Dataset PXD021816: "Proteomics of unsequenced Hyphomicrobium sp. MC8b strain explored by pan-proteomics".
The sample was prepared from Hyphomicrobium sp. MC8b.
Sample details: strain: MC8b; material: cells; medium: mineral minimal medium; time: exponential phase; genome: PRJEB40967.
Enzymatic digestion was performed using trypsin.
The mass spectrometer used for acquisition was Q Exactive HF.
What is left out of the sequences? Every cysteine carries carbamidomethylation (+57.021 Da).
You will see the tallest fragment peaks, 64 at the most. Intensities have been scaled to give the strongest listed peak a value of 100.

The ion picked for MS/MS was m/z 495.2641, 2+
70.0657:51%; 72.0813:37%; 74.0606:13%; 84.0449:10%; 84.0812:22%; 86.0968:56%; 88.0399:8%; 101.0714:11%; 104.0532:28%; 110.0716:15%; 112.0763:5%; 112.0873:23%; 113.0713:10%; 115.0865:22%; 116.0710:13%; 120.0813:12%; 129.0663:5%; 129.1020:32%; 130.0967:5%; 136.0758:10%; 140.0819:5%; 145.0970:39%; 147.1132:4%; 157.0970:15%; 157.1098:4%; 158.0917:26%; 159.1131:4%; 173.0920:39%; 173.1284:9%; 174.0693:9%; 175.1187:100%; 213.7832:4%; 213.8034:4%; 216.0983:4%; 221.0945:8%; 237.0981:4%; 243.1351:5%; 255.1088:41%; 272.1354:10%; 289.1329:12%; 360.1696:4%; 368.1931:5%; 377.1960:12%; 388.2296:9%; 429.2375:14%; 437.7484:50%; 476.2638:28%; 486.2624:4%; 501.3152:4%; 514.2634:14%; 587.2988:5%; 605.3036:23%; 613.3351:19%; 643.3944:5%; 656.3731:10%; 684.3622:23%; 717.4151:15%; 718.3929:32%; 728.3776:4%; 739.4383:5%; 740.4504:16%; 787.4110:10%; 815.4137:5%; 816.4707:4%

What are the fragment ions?
175.1187 is y_1; 377.1960 is y_3; 476.2638 is y_4; 605.3036 is y_5; 718.3929 is y_6; 437.7484 is y_7++; 272.1354 is b_2; 514.2634 is b_4; 613.3351 is b_5; 684.3622 is b_6; 815.4137 is b_7; 157.1098 is y_1-H2O; 158.0917 is y_1-NH3; 289.1329 is y_2-NH3; 360.1696 is y_3-NH3; 587.2988 is y_5-H2O; 429.2375 is y_7-NH3++; 255.1088 is b_2-NH3; 368.1931 is b_3-NH3; 88.0399 is a_1; 656.3731 is a_6; 787.4110 is a_7; 486.2624 is prec-H2O++; 243.1351 is internal-LE; 72.0813 is imm(V); 84.0449 is imm(E-H2O); 86.0968 is imm(L/I); 104.0532 is imm(M); 112.0873 is imm(R-NH3)

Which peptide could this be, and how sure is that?
DRLEVAMR (0.99)

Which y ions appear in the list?
y1, y3, y4, y5, y6 and y7.

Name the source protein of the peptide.
Biopolymer transport protein ExbB/TolQ (SAMN04488557_2643, A0A1I7NMA2, Hyphomicrobium facile), residues 101 to 108.